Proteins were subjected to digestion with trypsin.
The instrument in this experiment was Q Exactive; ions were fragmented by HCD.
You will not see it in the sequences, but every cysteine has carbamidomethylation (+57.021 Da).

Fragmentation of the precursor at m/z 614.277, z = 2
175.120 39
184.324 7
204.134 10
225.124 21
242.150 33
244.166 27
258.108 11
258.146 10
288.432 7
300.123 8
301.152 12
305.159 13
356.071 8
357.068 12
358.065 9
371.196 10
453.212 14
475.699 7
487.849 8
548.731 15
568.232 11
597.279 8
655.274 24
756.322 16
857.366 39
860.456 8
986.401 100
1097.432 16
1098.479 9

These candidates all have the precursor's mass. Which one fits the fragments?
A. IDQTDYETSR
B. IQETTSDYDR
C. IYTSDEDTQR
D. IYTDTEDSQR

Option B. Ion matches (b and y): 1 for A, 9 for B, 1 for C and 1 for D.

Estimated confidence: secure, 99%
Assigned peaks: 175.120 y1; 453.212 y3; 568.232 y4; 655.274 y5; 756.322 y6; 857.366 y7; 986.401 y8; 242.150 b2; 371.196 b3; 1097.432 y9-NH3; 548.731 y9-H2O^2; 225.124 b2-NH3; 258.108 QE internal